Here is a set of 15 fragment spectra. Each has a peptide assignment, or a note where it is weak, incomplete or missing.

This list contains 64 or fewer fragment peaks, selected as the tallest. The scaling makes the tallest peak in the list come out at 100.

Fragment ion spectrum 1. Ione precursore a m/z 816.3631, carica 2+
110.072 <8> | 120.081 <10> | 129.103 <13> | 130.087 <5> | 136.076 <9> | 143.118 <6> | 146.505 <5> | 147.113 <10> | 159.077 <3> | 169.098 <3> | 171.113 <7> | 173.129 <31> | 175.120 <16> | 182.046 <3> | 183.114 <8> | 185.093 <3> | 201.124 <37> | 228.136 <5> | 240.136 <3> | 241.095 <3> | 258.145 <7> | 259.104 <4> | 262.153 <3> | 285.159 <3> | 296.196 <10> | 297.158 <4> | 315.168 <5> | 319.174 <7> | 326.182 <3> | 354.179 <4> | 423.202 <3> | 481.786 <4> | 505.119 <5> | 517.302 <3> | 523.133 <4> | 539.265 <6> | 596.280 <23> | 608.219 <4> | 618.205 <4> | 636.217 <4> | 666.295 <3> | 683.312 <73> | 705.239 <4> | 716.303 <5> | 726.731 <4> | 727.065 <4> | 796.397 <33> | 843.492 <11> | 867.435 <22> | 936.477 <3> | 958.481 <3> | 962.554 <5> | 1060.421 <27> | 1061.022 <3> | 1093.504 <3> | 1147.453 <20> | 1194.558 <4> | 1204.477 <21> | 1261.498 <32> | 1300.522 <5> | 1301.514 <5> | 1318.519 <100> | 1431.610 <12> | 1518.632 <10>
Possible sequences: {"ISGLVEGTM[Oxidation]Y[Phospho]YFR": "low", "ISGLVEGTM[Oxidation]YY[Phospho]FR": "very low"}
Localization is not certain.
From protein: Titin (TTN, Q8WZ42)
Interpreted peaks, taking the likeliest candidate:
175.120	y1
1261.498	y9
1431.610	y11
716.303	y11++
1518.632	y12
201.124	b2
258.145	b3
183.114	b2-H2O
240.136	b3-H2O
173.129	a2
120.081	imm(F)
136.076	imm(Y)

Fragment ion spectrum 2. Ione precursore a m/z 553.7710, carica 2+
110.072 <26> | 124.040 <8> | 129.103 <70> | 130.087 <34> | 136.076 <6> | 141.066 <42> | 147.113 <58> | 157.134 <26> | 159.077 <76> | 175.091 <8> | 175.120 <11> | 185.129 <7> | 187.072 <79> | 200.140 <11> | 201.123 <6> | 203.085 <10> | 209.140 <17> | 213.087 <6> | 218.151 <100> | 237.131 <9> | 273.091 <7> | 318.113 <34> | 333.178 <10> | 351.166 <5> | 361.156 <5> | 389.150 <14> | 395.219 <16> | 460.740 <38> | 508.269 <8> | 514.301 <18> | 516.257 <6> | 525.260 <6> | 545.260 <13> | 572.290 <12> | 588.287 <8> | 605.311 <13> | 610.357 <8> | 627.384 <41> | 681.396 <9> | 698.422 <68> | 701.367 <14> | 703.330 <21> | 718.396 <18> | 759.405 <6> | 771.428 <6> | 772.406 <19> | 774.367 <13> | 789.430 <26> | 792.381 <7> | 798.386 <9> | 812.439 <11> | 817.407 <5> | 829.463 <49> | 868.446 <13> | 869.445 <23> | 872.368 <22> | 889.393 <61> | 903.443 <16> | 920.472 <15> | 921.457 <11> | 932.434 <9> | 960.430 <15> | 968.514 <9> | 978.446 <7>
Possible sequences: {"EGKN[Deamidated]KSEDAK": "low", "GEKN[Deamidated]KSEDAK": "very low", "TQRC[Carbamidomethyl]VEDAK": "very low"}
Interpreted peaks, taking the likeliest candidate:
147.113	y1
218.151	y2
333.178	y3
792.381	y7
920.472	y8
460.740	y8++
187.072	b2
774.367	b7
889.393	b8
960.430	b9
129.103	y1-H2O
130.087	y1-NH3
200.140	y2-H2O
201.123	y2-NH3
903.443	y8-NH3
872.368	b8-NH3
159.077	a2
932.434	a9
545.260	p-NH3++

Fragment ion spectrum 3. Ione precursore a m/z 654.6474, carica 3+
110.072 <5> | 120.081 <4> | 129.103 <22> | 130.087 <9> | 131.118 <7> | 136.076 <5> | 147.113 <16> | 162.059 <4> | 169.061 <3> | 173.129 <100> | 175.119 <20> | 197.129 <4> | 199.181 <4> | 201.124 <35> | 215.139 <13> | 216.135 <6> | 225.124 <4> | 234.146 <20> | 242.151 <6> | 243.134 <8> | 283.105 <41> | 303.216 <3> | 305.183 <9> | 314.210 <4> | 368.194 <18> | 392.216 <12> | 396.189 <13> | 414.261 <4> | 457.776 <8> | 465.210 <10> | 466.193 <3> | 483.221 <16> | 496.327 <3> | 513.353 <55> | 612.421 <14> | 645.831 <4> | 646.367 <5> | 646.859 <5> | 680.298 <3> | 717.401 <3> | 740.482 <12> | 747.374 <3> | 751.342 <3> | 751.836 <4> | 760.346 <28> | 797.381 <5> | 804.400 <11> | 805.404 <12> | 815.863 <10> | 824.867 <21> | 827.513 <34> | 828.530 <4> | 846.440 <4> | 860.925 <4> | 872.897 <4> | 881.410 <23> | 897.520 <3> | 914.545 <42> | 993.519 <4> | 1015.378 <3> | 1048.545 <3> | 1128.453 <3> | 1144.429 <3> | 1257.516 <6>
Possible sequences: {"SLLEGQEDH[Carbamidomethyl]YNNLSASK": "very low"}
Interpreted peaks:
147.113	y1
234.146	y2
305.183	y3
392.216	y4
760.346	y13++
824.867	y14++
881.410	y15++
201.124	b2
314.210	b3
129.103	y1-H2O
130.087	y1-NH3
216.135	y2-H2O
751.342	y13-H2O++
751.836	y13-NH3++
815.863	y14-H2O++
872.897	y15-NH3++
173.129	a2
215.139	int LE-CO
225.124	int LE-H2O
243.134	int LE
110.072	imm(H)
136.076	imm(Y)

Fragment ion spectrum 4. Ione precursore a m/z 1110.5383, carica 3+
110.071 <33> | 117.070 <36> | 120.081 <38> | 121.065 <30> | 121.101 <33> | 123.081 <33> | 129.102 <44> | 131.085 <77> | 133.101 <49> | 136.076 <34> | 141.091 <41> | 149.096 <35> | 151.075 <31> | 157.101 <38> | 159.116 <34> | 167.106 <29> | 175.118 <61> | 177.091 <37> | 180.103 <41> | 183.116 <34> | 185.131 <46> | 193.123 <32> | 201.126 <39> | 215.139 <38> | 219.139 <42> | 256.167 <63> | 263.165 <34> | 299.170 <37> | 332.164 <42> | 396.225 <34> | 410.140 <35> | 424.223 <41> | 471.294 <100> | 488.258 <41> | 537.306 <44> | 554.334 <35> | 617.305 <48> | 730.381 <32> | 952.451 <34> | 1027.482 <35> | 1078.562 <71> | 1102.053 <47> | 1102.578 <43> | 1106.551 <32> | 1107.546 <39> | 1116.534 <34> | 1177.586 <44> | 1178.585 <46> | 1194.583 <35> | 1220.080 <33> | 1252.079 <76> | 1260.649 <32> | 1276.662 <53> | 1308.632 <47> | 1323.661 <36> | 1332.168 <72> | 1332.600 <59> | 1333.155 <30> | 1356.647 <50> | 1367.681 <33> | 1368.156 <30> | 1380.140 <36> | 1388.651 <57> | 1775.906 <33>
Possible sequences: {"AALANLC[Carbamidomethyl]IGDVITAIDGENTSN[Deamidated]M[Oxidation]THLEAQNR": "low", "AALANLC[Carbamidomethyl]IGDVITAIDGEN[Deamidated]TSNM[Oxidation]THLEAQNR": "very low"}
Localization is not certain.
Interpreted peaks, taking the likeliest candidate:
175.118	y1
488.258	y4
617.305	y5
730.381	y6
1116.534	y20++
1252.079	y23++
1308.632	y24++
1388.651	y25++
256.167	b3
554.334	b6
1220.080	y23-CH4SO++
1356.647	y25-CH4SO++
1380.140	y25-NH3++
424.223	b5-NH3
537.306	b6-NH3
110.071	imm(H)

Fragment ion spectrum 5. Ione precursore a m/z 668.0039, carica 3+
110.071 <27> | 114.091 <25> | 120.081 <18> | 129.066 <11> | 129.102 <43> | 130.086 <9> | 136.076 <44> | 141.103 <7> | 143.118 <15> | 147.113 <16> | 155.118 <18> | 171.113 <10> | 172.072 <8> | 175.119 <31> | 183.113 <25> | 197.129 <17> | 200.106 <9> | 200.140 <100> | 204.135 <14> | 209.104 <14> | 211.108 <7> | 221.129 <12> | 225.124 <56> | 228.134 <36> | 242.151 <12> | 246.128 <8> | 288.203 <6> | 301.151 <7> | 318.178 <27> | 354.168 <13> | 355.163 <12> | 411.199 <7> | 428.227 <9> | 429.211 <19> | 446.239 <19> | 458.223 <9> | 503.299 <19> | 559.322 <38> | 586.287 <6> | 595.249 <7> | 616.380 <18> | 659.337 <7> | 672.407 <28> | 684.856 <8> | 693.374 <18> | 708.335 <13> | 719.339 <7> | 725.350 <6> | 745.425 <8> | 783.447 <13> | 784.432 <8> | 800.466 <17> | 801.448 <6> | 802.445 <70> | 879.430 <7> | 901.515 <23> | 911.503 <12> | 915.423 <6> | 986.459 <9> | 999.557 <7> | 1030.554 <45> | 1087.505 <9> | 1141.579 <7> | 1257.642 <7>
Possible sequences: {"NLGNW[Dioxidation]KEEAQQLLQNGK": "high"}
Share of listed intensity explained: 40%
From protein: Laminin subunit gamma-2 (LAMC2, Q13753)
Interpreted peaks:
147.113	y1
204.135	y2
318.178	y3
446.239	y4
559.322	y5
672.407	y6
800.466	y7
999.557	y9
1257.642	y11
693.374	y12++
228.134	b2
129.102	y1-H2O
130.086	y1-NH3
301.151	y3-NH3
428.227	y4-H2O
429.211	y4-NH3
911.503	y8-NH3
684.856	y12-NH3++
879.430	y15-NH3++
211.108	b2-NH3
200.140	a2
458.223	int KEEA

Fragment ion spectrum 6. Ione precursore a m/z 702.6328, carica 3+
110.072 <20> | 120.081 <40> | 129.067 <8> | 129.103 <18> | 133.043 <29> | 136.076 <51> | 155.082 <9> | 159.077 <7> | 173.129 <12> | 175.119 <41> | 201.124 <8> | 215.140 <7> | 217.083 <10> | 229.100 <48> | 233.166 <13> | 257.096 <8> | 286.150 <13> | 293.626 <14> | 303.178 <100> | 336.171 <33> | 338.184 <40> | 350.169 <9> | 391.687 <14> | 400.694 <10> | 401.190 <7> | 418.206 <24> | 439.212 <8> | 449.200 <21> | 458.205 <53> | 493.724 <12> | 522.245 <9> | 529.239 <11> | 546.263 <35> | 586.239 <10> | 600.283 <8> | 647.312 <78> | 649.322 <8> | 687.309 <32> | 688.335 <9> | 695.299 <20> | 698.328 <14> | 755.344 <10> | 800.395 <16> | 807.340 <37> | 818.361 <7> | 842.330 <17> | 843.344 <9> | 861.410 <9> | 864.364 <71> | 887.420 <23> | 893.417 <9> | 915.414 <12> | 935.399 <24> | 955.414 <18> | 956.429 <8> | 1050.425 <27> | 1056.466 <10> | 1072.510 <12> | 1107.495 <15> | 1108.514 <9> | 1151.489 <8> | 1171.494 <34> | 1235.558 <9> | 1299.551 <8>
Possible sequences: {"C[Pyro-carbamidomethyl]LPGFHM[Oxidation]LTDAGC[Carbamidomethyl]TQDQR": "moderate"}
Interpreted peaks:
175.119	y1
303.178	y2
418.206	y3
546.263	y4
647.312	y5
807.340	y6
864.364	y7
935.399	y8
1050.425	y9
257.096	b2
695.299	b6
842.330	b7
955.414	b8
1056.466	b9
1171.494	b10
1299.551	b12
286.150	y2-NH3
529.239	y4-NH3
1107.495	b10-CH4SO
1235.558	b12-CH4SO
229.100	a2
129.067	int AG
155.082	int PG
215.140	int LT
217.083	int TD
439.212	int PGFH
110.072	imm(H)
120.081	imm(F)
133.043	imm(C(cam))

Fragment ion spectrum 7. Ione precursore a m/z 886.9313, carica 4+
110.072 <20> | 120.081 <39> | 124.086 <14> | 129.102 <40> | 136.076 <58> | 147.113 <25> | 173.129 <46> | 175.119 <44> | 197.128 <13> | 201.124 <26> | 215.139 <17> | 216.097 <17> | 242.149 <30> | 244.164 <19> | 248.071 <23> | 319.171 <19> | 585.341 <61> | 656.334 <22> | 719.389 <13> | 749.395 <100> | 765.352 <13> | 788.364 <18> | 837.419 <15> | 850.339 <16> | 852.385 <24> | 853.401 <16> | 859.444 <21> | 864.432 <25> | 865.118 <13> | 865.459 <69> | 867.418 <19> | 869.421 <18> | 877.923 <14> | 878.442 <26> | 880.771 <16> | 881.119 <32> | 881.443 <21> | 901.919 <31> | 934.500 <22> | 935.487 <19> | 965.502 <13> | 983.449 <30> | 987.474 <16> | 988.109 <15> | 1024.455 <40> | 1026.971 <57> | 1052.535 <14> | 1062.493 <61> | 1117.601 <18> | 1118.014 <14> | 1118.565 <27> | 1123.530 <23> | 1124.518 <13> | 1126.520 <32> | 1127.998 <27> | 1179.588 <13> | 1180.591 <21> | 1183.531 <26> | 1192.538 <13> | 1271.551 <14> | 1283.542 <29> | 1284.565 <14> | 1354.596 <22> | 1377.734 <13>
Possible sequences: {"VPFLQPPGQSQLQASYVEFRPSQGC[Carbamidomethyl]SPGYYR at M+1": "low", "VPFLQPPGQ[Deamidated]SQLQASYVEFRPSQGC[Carbamidomethyl]SPGYYR": "very low", "VPFLQPPGQSQ[Deamidated]LQASYVEFRPSQGC[Carbamidomethyl]SPGYYR": "very low"}
From protein: Isoform 1 of Laminin subunit alpha-3 (LAMA3, Q16787-1)
Interpreted peaks, taking the likeliest candidate:
175.119	y1
1271.551	y11
852.385	y14++
901.919	y15++
983.449	y16++
1026.971	y17++
1062.493	y18++
1126.520	y19++
197.128	b2
585.341	b5
1118.014	y19-NH3++
120.081	imm(F)
136.076	imm(Y)

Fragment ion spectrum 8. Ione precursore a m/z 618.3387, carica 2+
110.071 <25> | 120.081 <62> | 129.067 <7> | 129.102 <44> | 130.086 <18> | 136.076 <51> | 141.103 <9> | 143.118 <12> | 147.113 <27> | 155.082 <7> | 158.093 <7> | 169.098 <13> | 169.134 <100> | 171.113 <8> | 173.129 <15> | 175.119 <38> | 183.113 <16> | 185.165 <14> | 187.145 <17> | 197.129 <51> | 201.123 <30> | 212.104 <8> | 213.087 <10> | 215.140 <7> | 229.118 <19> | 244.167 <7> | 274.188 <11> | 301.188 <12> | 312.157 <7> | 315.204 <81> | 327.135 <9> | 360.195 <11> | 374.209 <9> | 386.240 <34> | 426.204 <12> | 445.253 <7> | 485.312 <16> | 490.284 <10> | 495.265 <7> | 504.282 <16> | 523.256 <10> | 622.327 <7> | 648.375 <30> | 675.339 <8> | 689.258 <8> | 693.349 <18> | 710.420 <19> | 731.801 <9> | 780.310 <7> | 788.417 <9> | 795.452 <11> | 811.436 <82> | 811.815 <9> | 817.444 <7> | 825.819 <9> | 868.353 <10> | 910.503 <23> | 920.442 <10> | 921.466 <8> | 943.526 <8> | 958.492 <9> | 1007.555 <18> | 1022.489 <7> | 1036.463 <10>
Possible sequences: none found

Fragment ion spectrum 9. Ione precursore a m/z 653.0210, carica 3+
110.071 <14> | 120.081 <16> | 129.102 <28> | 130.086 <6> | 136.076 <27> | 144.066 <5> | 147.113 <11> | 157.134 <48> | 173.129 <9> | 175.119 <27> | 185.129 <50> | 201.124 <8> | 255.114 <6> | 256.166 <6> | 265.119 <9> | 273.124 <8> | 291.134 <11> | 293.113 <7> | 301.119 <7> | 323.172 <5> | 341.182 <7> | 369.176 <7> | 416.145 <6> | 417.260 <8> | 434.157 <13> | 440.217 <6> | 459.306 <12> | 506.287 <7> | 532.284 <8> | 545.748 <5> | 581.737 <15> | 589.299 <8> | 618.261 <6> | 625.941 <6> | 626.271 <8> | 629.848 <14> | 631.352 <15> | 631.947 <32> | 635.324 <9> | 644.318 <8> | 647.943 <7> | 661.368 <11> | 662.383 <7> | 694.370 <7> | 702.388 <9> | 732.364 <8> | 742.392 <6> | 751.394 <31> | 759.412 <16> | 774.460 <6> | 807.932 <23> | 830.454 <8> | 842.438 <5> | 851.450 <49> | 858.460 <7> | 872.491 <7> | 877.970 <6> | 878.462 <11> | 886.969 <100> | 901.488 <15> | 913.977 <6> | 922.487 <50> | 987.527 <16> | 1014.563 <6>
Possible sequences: {"LAASLNEARQELSDK[Carbamidomethyl]VR": "moderate"}
Interpreted peaks:
175.119	y1
459.306	y3
661.368	y5
629.848	y10++
694.370	y11++
751.394	y12++
807.932	y13++
851.450	y14++
886.969	y15++
922.487	y16++
185.129	b2
256.166	b3
842.438	b15++
742.392	y12-H2O++
877.970	y15-H2O++
878.462	y15-NH3++
913.977	y16-NH3++
157.134	a2
173.129	int SL-CO
201.124	int SL

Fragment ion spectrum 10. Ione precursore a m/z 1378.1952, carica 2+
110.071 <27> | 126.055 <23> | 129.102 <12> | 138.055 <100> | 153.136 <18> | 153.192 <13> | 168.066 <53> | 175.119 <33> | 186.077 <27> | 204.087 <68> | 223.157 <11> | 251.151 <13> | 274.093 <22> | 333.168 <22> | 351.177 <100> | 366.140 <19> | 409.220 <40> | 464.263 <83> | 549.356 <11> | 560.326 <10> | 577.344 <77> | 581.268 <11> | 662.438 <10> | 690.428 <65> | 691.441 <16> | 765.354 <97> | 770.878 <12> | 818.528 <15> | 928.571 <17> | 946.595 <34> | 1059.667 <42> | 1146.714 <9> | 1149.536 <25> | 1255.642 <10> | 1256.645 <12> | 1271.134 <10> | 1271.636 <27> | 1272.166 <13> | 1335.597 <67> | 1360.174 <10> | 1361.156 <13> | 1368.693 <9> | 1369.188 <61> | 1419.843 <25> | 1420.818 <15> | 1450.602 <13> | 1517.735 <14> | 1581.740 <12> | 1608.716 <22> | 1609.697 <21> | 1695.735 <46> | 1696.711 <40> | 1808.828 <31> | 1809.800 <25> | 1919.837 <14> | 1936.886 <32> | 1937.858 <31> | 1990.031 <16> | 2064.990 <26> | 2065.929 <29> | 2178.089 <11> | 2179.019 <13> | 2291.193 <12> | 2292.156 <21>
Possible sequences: {"NVHILLKQISGTDGEGNNVPSGDFSR at M+1": "very high"}
Share of listed intensity explained: 61%
From protein: Laminin subunit alpha-3 (LAMA3, Q16787)
Interpreted peaks:
175.119	y1
409.220	y3
581.268	y5
765.354	y7
1149.536	y11
1335.597	y13
1450.602	y14
1608.716	y16
1695.735	y17
1808.828	y18
1936.886	y19
2064.990	y20
1271.134	y24++
351.177	b3
464.263	b4
577.344	b5
690.428	b6
818.528	b7
946.595	b8
1059.667	b9
1146.714	b10
1990.031	b19
1919.837	y19-NH3
333.168	b3-H2O
560.326	b5-NH3
928.571	b8-H2O
662.438	a6
1368.693	p-H2O++
1369.188	p-NH3++
223.157	int HI-CO
251.151	int HI
110.071	imm(H)
1271.636	y24++ iso1

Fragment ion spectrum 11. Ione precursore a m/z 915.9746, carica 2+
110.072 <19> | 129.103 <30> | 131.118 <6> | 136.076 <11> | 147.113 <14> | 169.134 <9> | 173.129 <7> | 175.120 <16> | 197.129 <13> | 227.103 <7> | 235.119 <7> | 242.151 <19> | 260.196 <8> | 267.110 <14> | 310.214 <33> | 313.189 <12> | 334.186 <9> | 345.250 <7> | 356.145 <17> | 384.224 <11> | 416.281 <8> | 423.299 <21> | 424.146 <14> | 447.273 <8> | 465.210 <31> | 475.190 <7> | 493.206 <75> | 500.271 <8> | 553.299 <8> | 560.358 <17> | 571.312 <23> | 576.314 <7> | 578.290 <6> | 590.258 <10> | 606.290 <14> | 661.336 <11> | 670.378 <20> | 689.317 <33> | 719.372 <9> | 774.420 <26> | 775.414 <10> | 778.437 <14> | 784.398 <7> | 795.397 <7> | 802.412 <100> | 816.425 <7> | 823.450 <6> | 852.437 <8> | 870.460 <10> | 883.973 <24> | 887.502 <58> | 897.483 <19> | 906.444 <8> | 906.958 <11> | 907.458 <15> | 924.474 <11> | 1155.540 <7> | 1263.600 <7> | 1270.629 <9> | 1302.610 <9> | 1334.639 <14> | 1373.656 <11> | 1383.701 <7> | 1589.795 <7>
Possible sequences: {"LQAAIADAEQRGEM[Oxidation]ALK": "high"}
Share of listed intensity explained: 27%
Interpreted peaks:
147.113	y1
260.196	y2
1263.600	y11
1334.639	y12
1589.795	y15
795.397	y15++
242.151	b2
313.189	b3
384.224	b4
129.103	y1-H2O
802.412	y7-H2O
883.973	p-CH4SO++
906.958	p-H2O++
907.458	p-NH3++

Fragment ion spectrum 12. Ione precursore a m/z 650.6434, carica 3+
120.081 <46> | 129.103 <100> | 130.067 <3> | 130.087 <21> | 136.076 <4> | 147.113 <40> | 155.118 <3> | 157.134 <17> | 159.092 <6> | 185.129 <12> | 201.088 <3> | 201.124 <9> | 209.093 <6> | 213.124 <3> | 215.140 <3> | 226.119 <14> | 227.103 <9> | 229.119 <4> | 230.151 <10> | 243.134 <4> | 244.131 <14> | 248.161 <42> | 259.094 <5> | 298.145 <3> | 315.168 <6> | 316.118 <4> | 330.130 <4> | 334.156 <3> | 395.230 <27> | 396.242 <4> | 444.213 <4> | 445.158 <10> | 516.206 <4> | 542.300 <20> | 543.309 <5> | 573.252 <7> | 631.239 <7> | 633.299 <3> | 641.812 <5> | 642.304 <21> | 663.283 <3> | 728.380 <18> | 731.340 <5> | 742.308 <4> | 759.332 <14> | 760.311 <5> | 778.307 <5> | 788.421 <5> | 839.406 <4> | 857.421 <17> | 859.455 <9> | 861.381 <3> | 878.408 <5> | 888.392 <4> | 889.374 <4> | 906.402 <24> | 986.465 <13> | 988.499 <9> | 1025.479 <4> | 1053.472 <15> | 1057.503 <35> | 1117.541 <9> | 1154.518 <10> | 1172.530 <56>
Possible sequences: none found

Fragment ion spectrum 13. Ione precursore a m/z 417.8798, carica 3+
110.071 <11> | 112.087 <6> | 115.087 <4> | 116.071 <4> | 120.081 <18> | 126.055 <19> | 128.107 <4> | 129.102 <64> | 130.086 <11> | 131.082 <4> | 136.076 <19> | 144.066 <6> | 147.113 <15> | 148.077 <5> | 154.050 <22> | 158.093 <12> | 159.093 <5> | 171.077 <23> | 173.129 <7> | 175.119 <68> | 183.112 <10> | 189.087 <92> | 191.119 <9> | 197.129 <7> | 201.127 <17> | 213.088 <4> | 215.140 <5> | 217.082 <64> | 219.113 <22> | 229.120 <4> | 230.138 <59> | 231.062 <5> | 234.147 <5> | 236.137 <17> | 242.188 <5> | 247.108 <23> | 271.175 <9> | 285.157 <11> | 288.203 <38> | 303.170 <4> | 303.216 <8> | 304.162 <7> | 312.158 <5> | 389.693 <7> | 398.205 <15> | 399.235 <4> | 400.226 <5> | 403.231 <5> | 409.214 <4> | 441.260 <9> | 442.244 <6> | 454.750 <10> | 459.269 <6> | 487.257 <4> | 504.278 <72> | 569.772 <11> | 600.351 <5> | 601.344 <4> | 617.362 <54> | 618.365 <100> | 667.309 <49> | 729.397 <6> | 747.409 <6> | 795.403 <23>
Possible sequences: {"LDDLKM[Dioxidation]TVER": "high"}
Share of listed intensity explained: 25%
From protein: Laminin subunit gamma-2 (LAMC2, Q13753)
Interpreted peaks:
175.119	y1
304.162	y2
403.231	y3
504.278	y4
667.309	y5
795.403	y6
398.205	y6++
454.750	y7++
569.772	y9++
229.120	b2
158.093	y1-NH3
487.257	y4-NH3
389.693	y6-NH3++
112.087	imm(R-NH3)

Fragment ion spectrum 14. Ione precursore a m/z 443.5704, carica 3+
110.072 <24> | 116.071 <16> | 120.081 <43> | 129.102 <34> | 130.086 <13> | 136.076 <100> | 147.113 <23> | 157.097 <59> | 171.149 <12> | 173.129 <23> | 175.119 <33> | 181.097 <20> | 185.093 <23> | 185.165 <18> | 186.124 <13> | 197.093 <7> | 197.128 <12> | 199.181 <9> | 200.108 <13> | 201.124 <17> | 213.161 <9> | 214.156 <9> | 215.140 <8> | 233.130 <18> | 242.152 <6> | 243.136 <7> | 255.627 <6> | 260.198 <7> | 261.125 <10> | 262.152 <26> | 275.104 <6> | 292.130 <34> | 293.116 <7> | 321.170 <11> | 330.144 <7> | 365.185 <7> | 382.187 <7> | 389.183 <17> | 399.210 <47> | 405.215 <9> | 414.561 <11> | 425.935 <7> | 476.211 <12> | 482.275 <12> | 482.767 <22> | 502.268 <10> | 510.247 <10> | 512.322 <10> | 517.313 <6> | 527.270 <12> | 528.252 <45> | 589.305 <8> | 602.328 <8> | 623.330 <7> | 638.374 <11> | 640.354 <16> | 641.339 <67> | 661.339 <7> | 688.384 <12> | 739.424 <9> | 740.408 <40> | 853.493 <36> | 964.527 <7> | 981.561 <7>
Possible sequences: {"SPYQLVLQ[Deamidated]HSR": "very high"}
Share of listed intensity explained: 68%
From protein: Transforming growth factor-beta-induced protein ig-h3 (TGFBI, Q15582)
Interpreted peaks:
175.119	y1
262.152	y2
399.210	y3
200.108	y3++
528.252	y4
641.339	y5
321.170	y5++
740.408	y6
853.493	y7
981.561	y8
414.561	y10+++
185.093	b2
476.211	b4
589.305	b5
382.187	y3-NH3
510.247	y4-H2O
255.627	y4-H2O++
623.330	y5-H2O
964.527	y8-NH3
482.275	y8-H2O++
482.767	y8-NH3++
330.144	b3-H2O
157.097	a2
185.165	int LV-CO
213.161	int LV
214.156	int QL-CO
215.140	int LQ[Deamidated]-CO
233.130	int PY-CO
242.152	int QL
243.136	int LQ[Deamidated]
261.125	int PY
292.130	int YQ
389.183	int PYQ
405.215	int YQL
502.268	int PYQL
110.072	imm(H)
136.076	imm(Y)

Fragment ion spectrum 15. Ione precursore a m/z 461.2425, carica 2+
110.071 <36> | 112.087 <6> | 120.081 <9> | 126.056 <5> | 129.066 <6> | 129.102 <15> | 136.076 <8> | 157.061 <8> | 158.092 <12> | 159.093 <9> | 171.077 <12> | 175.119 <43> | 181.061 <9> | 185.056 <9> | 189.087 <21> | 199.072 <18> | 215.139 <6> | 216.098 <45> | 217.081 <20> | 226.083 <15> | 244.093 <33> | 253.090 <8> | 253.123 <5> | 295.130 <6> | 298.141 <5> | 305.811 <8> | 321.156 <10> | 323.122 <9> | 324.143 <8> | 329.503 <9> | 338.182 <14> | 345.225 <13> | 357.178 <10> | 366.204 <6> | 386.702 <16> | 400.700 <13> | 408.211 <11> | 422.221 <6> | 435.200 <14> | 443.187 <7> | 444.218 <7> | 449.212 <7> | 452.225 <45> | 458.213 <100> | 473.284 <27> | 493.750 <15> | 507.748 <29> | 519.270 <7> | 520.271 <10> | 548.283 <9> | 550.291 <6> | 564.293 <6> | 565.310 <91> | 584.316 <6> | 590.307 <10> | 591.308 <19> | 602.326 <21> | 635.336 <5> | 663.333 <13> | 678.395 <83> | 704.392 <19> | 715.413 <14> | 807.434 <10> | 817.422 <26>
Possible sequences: {"NQ[Deamidated]LLNYR": "moderate", "N[Deamidated]QLLNYR": "very low"}
Localization is not certain.
From protein: Laminin subunit alpha-3 (LAMA3, Q16787)
Interpreted peaks, taking the likeliest candidate:
175.119	y1
338.182	y2
452.225	y3
565.310	y4
678.395	y5
807.434	y6
244.093	b2
357.178	b3
158.092	y1-NH3
321.156	y2-NH3
435.200	y3-NH3
548.283	y4-NH3
226.083	b2-H2O
216.098	a2
112.087	imm(R-NH3)
136.076	imm(Y)

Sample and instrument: The biological material was derived from Homo sapiens. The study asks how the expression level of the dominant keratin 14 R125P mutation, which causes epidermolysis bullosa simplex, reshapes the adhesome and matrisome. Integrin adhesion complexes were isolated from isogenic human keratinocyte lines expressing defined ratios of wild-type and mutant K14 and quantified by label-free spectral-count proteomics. Peptides were produced with trypsin as the protease. Measurements were performed with Q Exactive HF as the instrument.